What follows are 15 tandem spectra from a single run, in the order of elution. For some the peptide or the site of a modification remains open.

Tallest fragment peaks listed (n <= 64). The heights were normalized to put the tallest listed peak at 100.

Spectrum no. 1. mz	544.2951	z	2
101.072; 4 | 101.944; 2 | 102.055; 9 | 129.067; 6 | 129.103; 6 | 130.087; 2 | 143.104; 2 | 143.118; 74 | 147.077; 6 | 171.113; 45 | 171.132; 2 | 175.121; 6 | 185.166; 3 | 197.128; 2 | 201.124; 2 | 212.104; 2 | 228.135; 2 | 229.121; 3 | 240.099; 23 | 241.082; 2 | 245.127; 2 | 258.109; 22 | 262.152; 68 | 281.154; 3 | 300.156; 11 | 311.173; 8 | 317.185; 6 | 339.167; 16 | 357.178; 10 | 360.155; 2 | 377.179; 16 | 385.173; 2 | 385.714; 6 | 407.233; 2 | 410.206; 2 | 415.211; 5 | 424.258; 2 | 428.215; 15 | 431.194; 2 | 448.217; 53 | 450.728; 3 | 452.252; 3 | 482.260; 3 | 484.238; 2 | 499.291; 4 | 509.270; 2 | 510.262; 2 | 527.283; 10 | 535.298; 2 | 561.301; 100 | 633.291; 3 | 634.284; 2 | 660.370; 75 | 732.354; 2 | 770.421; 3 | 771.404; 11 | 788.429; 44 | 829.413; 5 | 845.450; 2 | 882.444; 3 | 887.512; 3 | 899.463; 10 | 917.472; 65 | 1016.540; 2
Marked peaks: none made
Peptide call: no peptide assigned
Neutral mass: 1086.576 Da

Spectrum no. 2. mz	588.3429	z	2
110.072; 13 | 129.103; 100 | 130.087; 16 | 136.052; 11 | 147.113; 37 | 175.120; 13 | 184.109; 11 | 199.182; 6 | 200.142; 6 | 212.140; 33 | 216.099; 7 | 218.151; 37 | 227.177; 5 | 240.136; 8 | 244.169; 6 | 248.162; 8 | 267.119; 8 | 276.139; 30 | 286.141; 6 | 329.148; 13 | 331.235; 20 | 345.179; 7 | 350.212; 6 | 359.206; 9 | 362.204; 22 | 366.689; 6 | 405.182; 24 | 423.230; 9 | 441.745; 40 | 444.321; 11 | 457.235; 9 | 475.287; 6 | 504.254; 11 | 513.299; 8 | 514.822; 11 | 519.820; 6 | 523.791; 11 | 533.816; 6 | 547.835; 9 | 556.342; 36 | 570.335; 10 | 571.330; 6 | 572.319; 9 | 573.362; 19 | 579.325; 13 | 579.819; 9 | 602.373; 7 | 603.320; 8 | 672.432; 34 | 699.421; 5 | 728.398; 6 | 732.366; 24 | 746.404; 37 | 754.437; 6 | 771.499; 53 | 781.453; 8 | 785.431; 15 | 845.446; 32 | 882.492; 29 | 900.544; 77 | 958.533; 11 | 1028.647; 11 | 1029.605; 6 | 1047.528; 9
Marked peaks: none made
Peptide call: unknown
Neutral mass: 1174.671 Da

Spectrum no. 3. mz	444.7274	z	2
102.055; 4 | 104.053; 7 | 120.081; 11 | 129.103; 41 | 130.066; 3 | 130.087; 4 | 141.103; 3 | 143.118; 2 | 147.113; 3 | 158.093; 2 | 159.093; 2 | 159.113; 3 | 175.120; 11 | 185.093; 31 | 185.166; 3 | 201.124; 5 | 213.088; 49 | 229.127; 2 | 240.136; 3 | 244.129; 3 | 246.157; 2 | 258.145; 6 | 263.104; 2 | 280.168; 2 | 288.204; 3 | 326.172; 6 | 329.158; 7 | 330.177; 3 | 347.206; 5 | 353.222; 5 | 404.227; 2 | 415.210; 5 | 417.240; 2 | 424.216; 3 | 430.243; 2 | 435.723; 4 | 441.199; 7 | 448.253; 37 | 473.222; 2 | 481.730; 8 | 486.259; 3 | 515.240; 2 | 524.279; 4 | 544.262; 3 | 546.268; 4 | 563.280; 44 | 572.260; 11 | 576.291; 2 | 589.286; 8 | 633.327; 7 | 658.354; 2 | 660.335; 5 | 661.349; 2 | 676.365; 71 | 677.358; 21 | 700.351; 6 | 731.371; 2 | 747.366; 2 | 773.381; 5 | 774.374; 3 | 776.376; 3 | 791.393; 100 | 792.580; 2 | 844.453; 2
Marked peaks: 175.120 = y1 | 246.157 = y2 | 347.206 = y3 | 448.253 = y4 | 563.280 = y5 | 676.365 = y6 | 791.393 = y7 | 213.088 = b2 | 326.172 = b3 | 441.199 = b4 | 158.093 = y1-NH3 | 330.177 = y3-NH3 | 430.243 = y4-H2O | 658.354 = y6-H2O | 773.381 = y7-H2O | 185.093 = a2 | 435.723 = p-H2O²⁺
Peptide call: PDLDTTAR
Match confidence: high
Modified residues: none | Precursor mass error: +6.1 ppm | Cleavages seen: 7 of 7 | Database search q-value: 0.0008 | Protein match: Tryptophan synthase alpha chain (trpA, A0A1M6HGU6) | Neutral mass: 887.440 Da | Residues whose order the peaks leave open: none

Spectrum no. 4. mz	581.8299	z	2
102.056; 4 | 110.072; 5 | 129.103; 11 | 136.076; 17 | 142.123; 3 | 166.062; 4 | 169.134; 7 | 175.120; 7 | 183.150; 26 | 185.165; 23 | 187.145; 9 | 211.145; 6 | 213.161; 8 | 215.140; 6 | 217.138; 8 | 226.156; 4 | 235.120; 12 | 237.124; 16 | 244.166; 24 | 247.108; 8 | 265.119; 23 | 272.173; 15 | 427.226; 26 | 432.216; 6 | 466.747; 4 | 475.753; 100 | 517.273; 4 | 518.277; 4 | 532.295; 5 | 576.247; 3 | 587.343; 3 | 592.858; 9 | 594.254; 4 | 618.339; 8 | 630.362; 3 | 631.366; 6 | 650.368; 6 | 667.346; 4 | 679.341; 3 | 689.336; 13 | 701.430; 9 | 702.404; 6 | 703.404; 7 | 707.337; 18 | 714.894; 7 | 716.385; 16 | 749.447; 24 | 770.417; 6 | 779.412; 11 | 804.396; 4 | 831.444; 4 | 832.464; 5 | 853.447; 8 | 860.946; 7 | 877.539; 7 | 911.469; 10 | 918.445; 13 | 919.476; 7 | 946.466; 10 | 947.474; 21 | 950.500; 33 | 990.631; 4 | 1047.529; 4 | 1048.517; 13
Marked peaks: 244.166 = y2 | 587.343 = y5 | 716.385 = y6 | 853.447 = y7 | 427.226 = y7²⁺ | 950.500 = y8 | 475.753 = y8²⁺ | 532.295 = y9²⁺ | 213.161 = b2 | 129.103 = y1-H2O | 226.156 = y2-H2O | 466.747 = y8-H2O²⁺ | 185.165 = a2 | 594.254 = internal PHEET | 707.337 = internal PHEETL | 102.056 = Imm-E | 110.072 = Imm-H
Peptide call: VLPHEETLPK
Match confidence: high
Modified residues: none | Precursor mass error: +5.0 ppm | Cleavages seen: 6 of 9 | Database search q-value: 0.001 | Protein match: Uncharacterized conserved protein, DUF1015 family (SAMN02745219_02445, A0A1M6IWM8) | Neutral mass: 1161.645 Da | Residues whose order the peaks leave open: E6-L8, P9-K10

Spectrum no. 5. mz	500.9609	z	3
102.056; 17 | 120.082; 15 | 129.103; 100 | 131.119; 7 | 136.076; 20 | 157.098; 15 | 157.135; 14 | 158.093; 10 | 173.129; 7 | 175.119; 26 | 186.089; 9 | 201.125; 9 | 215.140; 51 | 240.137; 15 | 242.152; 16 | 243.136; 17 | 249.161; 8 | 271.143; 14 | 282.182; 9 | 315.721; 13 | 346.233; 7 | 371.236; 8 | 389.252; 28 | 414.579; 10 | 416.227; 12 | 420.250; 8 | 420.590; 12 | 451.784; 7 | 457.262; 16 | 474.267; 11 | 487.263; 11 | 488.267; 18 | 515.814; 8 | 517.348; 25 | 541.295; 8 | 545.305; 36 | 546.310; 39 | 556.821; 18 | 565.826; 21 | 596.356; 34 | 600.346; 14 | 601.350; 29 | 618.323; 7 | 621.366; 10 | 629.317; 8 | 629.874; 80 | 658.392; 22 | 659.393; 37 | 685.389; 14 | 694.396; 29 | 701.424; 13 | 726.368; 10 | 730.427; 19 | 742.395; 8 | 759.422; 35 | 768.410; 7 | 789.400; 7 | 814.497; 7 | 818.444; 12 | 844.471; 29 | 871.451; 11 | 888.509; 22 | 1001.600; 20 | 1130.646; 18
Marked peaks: 175.119 = y1 | 517.348 = y4 | 315.721 = y5²⁺ | 888.509 = y7 | 1001.600 = y8 | 1130.646 = y9 | 565.826 = y9²⁺ | 629.874 = y10²⁺ | 420.250 = y10³⁺ | 694.396 = y11²⁺ | 243.136 = b2 | 371.236 = b3 | 742.395 = b6 | 871.451 = b7 | 158.093 = y1-NH3 | 556.821 = y9-H2O²⁺ | 621.366 = y10-NH3²⁺ | 685.389 = y11-H2O²⁺ | 215.140 = a2 | 102.056 = Imm-E
Peptide call: LEKELEELK[Methyl]TVR
Match confidence: medium
Neutral mass: 1499.861 Da

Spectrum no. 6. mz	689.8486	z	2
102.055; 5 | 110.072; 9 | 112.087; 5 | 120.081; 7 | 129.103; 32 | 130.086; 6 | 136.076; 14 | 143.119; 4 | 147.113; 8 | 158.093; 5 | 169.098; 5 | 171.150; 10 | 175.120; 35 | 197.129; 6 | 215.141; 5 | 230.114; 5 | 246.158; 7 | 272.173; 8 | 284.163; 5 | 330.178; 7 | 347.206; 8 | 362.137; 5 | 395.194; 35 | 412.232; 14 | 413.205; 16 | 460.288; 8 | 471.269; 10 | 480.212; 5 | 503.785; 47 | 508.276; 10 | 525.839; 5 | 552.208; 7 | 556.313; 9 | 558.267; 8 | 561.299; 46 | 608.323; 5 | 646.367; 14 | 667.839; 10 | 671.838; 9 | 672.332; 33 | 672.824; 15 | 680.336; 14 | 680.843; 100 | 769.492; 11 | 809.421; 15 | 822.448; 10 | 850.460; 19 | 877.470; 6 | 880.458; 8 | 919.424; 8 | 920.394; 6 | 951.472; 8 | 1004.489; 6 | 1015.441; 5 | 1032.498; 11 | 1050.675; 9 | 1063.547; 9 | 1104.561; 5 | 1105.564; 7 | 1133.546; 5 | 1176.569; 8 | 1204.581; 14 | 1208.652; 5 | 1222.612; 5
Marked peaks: 175.120 = y1 | 246.158 = y2 | 347.206 = y3 | 460.288 = y4 | 646.367 = y5 | 850.460 = y7 | 503.785 = y8²⁺ | 561.299 = y9²⁺ | 1032.498 = b8 | 1133.546 = b9 | 1204.581 = b10 | 158.093 = y1-NH3 | 330.178 = y3-NH3 | 1104.561 = y9-NH3 | 558.267 = b9-H2O²⁺ | 230.114 = a2 | 680.843 = p-H2O²⁺ | 197.129 = internal IT-H2O | 215.141 = internal IT | 102.055 = Imm-E | 112.087 = Imm-R-NH3 | 120.081 = Imm-F | 1105.564 = y9-NH3 iso1
Peptide call: QEDRGFWITAR
Match confidence: high
Modified residues: none | Precursor mass error: +2.7 ppm | Cleavages seen: 8 of 10 | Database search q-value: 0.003 | Protein match: Galactose-1-phosphate uridylyltransferase (SAMN02745219_00899, A0A1M6DGM1) | Neutral mass: 1377.683 Da | Residues whose order the peaks leave open: Q1-E2, G5-F6

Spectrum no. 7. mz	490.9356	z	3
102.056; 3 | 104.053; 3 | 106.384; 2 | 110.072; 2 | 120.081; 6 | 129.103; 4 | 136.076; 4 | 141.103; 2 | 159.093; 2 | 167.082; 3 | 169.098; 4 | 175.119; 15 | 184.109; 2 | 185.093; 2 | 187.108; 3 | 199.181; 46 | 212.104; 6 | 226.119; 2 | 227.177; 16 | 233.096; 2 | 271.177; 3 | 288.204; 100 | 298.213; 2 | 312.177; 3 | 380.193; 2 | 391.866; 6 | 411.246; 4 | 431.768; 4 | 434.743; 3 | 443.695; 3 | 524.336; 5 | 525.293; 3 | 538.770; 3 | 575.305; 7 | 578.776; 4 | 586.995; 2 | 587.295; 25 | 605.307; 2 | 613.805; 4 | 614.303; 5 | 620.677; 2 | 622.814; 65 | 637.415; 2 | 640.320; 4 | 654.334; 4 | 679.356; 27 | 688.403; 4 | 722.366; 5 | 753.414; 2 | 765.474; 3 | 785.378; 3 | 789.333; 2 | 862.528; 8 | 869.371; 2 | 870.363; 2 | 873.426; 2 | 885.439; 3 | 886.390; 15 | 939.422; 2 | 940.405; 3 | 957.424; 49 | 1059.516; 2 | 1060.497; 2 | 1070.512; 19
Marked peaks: 175.119 = y1 | 288.204 = y2 | 605.307 = y4 | 538.770 = y7²⁺ | 587.295 = y8²⁺ | 391.866 = y8³⁺ | 622.814 = y9²⁺ | 679.356 = y10²⁺ | 227.177 = b2 | 298.213 = b3 | 271.177 = y2-NH3 | 873.426 = y6-NH3 | 613.805 = y9-H2O²⁺ | 614.303 = y9-NH3²⁺ | 199.181 = a2 | 141.103 = internal AP-CO | 169.098 = internal AP | 886.390 = internal PWREW[Oxidation]D | 102.056 = Imm-E | 159.093 = Imm-W
Peptide call: IIAPWREW[Oxidation]DIR
Match confidence: medium
Neutral mass: 1469.785 Da

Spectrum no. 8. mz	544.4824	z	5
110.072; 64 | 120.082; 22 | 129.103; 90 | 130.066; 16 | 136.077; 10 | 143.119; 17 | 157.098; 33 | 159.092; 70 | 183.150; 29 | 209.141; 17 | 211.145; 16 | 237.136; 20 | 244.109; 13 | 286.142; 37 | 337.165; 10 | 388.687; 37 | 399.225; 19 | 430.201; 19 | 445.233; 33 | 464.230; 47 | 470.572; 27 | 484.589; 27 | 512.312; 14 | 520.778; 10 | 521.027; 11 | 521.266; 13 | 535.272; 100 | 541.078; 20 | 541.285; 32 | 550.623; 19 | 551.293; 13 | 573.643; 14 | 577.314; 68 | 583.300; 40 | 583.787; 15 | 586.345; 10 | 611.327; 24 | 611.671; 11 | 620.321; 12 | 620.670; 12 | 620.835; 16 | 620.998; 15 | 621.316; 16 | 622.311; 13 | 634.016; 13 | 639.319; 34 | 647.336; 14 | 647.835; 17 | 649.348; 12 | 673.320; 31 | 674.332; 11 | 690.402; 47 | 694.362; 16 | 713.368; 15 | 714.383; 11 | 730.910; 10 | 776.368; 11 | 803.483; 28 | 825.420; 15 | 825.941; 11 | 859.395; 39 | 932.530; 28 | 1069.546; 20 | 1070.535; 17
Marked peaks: 430.201 = y4 | 673.320 = y6 | 337.165 = y6²⁺ | 859.395 = y7 | 1069.546 = y9 | 535.272 = y9²⁺ | 620.321 = y11²⁺ | 713.368 = y12²⁺ | 237.136 = b2 | 639.319 = b6 | 776.368 = b7 | 388.687 = b7²⁺ | 445.233 = b8²⁺ | 647.336 = b11²⁺ | 825.420 = b14²⁺ | 550.623 = b14³⁺ | 620.670 = b16³⁺ | 129.103 = y1-H2O | 583.300 = y10-NH3²⁺ | 611.327 = y11-H2O²⁺ | 209.141 = a2 | 541.078 = p-NH3⁵⁺ | 183.150 = internal LP-CO | 211.145 = internal LP | 244.109 = internal WG | 110.072 = Imm-H | 120.082 = Imm-F | 159.092 = Imm-W | 647.835 = b11²⁺ iso1
Peptide call: HVDSTVHLFEKWGLPIWKDEN[Ammonia-loss]GK
Match confidence: very low
Neutral mass: 2717.376 Da

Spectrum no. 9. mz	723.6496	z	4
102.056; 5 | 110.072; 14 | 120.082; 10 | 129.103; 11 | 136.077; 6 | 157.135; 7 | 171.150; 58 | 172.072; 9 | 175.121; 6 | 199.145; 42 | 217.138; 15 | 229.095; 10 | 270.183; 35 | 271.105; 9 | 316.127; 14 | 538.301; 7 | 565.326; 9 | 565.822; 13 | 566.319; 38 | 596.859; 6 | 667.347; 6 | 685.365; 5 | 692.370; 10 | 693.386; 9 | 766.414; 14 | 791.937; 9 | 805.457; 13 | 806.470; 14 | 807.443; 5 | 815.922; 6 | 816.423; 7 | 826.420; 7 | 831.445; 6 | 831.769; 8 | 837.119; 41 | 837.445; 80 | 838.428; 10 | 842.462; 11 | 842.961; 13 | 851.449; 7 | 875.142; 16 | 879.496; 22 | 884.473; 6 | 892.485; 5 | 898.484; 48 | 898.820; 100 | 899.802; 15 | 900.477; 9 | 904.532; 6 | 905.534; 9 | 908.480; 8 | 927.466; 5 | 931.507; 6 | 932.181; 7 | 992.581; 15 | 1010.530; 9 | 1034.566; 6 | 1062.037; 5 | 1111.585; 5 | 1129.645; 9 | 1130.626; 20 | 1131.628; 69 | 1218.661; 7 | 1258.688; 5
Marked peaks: 538.301 = y4 | 667.347 = y5 | 766.414 = y6 | 879.496 = y7 | 992.581 = y8 | 1129.645 = y9 | 565.326 = y9²⁺ | 1258.688 = y10 | 791.937 = y13²⁺ | 842.462 = y14²⁺ | 837.119 = y21³⁺ | 898.484 = y23³⁺ | 931.507 = y24³⁺ | 199.145 = b2 | 270.183 = b3 | 129.103 = y1-H2O | 685.365 = y11-NH3²⁺ | 171.150 = a2 | 102.056 = Imm-E | 110.072 = Imm-H | 136.077 = Imm-Y | 842.961 = y14²⁺ iso1 | 898.820 = y23³⁺ iso1
Peptide call: VVALPTRDQIDTPVQEHLIVELYS[Formyl]K
Match confidence: low
Neutral mass: 2890.569 Da

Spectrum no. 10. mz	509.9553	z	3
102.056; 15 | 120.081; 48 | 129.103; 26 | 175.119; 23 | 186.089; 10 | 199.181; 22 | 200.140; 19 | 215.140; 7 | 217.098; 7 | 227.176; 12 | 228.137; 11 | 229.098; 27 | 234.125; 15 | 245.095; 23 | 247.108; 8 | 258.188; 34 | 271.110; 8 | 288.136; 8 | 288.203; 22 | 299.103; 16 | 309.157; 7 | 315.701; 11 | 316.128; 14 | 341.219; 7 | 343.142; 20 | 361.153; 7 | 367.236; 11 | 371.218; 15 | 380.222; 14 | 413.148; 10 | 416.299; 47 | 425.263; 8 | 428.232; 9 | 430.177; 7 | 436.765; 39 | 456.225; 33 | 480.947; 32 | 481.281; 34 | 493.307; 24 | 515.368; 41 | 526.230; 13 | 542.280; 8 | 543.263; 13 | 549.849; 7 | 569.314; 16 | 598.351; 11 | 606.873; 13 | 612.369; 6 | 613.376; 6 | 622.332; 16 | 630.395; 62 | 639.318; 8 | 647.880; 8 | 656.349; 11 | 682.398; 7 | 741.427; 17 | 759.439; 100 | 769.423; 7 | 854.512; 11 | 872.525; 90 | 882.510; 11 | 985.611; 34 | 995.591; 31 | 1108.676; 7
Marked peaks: 175.119 = y1 | 288.203 = y2 | 416.299 = y3 | 515.368 = y4 | 258.188 = y4²⁺ | 630.395 = y5 | 315.701 = y5²⁺ | 759.439 = y6 | 380.222 = y6²⁺ | 872.525 = y7 | 436.765 = y7²⁺ | 985.611 = y8 | 493.307 = y8²⁺ | 549.849 = y9²⁺ | 606.873 = y10²⁺ | 245.095 = b2 | 316.128 = b3 | 430.177 = b4 | 543.263 = b5 | 656.349 = b6 | 769.423 = b7 | 200.140 = y3-NH3²⁺ | 613.376 = y5-NH3 | 741.427 = y6-H2O | 371.218 = y6-H2O²⁺ | 854.512 = y7-H2O | 598.351 = y10-NH3²⁺ | 299.103 = b3-NH3 | 413.148 = b4-NH3 | 526.230 = b5-NH3 | 639.318 = b6-NH3 | 217.098 = a2 | 288.136 = a3 | 186.089 = internal AN | 199.181 = internal LL-CO | 227.176 = internal LL | 228.137 = internal NL | 341.219 = internal NLL | 102.056 = Imm-E | 120.081 = Imm-F
Peptide call: N[Ammonia-loss]FANLLLEDVKIR
Match confidence: low
Neutral mass: 1526.844 Da

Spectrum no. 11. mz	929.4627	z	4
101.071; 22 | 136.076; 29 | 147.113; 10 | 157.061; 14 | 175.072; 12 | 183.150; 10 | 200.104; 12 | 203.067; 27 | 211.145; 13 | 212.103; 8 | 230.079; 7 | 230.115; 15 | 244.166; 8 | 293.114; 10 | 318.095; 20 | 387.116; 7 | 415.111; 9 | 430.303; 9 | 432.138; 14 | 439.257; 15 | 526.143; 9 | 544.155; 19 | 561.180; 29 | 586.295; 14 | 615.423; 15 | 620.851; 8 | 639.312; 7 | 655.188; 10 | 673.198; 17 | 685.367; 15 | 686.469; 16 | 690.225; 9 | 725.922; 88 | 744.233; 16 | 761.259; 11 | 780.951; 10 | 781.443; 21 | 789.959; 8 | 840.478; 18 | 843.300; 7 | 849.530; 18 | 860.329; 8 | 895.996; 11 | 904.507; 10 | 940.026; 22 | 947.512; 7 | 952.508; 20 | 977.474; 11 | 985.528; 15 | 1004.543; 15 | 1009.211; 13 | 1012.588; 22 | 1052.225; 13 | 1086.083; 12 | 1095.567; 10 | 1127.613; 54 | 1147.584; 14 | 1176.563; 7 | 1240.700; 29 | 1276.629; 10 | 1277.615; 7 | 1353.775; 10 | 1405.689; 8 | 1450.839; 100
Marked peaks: none made
Peptide call: unassigned
Neutral mass: 3713.822 Da

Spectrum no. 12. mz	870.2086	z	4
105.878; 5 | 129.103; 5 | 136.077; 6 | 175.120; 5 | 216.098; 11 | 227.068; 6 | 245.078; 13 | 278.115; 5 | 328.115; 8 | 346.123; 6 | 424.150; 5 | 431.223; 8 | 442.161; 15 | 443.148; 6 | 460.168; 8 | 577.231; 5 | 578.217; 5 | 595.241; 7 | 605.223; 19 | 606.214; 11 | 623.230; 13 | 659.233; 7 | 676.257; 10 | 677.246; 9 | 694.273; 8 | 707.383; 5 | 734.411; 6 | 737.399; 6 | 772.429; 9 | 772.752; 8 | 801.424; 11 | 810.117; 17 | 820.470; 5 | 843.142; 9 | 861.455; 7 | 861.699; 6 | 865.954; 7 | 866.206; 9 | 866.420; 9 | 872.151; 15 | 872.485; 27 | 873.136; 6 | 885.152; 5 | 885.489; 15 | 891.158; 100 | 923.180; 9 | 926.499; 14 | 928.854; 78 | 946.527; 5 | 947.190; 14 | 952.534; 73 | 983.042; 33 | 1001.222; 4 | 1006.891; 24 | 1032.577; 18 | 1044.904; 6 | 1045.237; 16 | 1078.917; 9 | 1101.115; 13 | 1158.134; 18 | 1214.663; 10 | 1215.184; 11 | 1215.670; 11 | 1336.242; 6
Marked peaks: 861.455 = y7 | 737.399 = y13²⁺ | 801.424 = y14²⁺ | 926.499 = y16²⁺ | 983.042 = y17²⁺ | 1032.577 = y18²⁺ | 1101.115 = y19²⁺ | 734.411 = y19³⁺ | 1158.134 = y20²⁺ | 772.429 = y20³⁺ | 1214.663 = y21²⁺ | 810.117 = y21³⁺ | 843.142 = y22³⁺ | 872.151 = y23³⁺ | 1336.242 = y24²⁺ | 891.158 = y24³⁺ | 928.854 = y25³⁺ | 952.534 = y26³⁺ | 1006.891 = y27³⁺ | 1044.904 = y28³⁺ | 245.078 = b2 | 346.123 = b3 | 460.168 = b4 | 623.230 = b5 | 694.273 = b6 | 873.136 = b24³⁺ | 129.103 = y1-H2O | 227.068 = b2-H2O | 328.115 = b3-H2O | 442.161 = b4-H2O | 443.148 = b4-NH3 | 605.223 = b5-H2O | 606.214 = b5-NH3 | 676.257 = b6-H2O | 677.246 = b6-NH3 | 865.954 = p-NH3⁴⁺ | 216.098 = internal TN | 278.115 = internal NY | 136.077 = Imm-Y | 866.206 = p-NH3⁴⁺ iso1 | 872.485 = y23³⁺ iso1 | 1045.237 = y28³⁺ iso1
Peptide call: EDTNYALGSVLNHVLLHQTVIGLEAR[Methyl]E[Methyl]QMAK
Match confidence: medium
Lower-ranked matches: EDTNYALGSVLNHVLLHQTVIGLE[Methyl]AR[Methyl]EQMAK - very low; EDTNYALGSVLNHVLLHQTVIGLE[Methyl]ARE[Methyl]QMAK - very low
The site of the modification is ambiguous.
Neutral mass: 3476.805 Da

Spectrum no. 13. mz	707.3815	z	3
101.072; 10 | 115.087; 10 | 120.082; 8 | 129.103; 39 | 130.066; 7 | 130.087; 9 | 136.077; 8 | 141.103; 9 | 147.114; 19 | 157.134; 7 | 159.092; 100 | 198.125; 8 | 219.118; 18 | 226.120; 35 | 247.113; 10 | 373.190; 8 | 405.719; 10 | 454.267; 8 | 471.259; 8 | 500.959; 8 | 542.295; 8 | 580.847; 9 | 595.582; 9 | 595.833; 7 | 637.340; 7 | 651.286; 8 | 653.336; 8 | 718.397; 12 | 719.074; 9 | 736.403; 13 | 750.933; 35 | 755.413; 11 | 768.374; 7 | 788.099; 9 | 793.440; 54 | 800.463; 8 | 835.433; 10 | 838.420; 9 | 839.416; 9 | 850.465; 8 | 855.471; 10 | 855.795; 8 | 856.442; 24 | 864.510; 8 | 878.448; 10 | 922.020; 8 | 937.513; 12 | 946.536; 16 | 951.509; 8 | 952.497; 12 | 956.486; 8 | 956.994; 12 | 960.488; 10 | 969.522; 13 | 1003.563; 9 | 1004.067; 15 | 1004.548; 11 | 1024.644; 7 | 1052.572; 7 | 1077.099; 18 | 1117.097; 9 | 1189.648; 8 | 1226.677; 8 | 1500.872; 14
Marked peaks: 637.340 = y5 | 736.403 = y6 | 946.536 = y8 | 937.513 = y16²⁺ | 718.397 = y6-H2O | 120.082 = Imm-F
Peptide call: MITLEDIKNNPIVDSFIR at M+2
Match confidence: very low
Lower-ranked matches: MITLEDIKN[Deamidated]NPIVDSFIR at M+1 - very low; PFTRDKEGIINMLESIEK - very low; MITLEDIKNN[Deamidated]PIVDSFIR at M+1 - very low
Neutral mass: 2119.123 Da (M+2 peak)

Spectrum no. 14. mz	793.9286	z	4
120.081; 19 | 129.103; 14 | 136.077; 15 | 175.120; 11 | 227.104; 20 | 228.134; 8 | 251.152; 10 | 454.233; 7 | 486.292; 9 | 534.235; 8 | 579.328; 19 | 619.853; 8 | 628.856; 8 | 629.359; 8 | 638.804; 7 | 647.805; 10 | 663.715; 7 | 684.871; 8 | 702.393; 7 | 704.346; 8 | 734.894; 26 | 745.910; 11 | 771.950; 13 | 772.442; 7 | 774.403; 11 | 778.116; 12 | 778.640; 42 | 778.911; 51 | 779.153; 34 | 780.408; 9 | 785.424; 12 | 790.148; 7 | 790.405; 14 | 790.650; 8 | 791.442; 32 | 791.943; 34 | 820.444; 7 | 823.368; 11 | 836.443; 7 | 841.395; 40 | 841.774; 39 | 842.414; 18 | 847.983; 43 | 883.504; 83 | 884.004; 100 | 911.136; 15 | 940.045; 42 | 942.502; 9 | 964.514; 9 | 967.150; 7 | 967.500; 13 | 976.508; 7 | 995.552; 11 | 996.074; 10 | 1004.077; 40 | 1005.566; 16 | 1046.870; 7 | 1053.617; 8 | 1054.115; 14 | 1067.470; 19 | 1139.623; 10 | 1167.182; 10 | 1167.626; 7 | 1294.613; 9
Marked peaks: none made
Peptide call: unknown
Neutral mass: 3171.685 Da

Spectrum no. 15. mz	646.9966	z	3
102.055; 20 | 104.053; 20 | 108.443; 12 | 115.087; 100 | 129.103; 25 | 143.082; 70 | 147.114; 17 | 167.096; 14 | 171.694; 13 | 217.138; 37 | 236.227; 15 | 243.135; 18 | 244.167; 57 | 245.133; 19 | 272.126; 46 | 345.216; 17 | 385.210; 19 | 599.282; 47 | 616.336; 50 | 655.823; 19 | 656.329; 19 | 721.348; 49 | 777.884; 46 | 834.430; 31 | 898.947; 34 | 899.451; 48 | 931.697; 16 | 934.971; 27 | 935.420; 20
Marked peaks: 147.114 = y1 | 244.167 = y2 | 345.216 = y3 | 616.336 = y6 | 599.282 = y11²⁺ | 655.823 = y12²⁺ | 721.348 = y13²⁺ | 777.884 = y14²⁺ | 834.430 = y15²⁺ | 898.947 = y16²⁺ | 143.082 = b2 | 272.126 = b3 | 385.210 = b4 | 129.103 = y1-H2O | 115.087 = a2 | 217.138 = internal LM-CO | 243.135 = internal EL | 245.133 = internal LM | 102.055 = Imm-E | 104.053 = Imm-M | 656.329 = y12²⁺ iso1 | 899.451 = y16²⁺ iso1
Peptide call: AAELLMLMAEDLGVDTPK plus a sodium ion in place of a proton (+21.982 Da), site not determined
Match confidence: fairly high
Neutral mass: 1937.968 Da

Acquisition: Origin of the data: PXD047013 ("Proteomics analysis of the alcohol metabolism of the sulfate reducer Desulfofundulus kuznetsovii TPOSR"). The sample originates from Desulfofundulus sp. TPOSR. The sample: strain: TPOSR (DSM 110707); genome: GCF_011393055.1; material: cells; treatment: lactate (20 mM) as electron donor; time: mid-exponential phase. Protease: trypsin. Mass spectrometer: Orbitrap Exploris 480. Fragmentation method: HCD.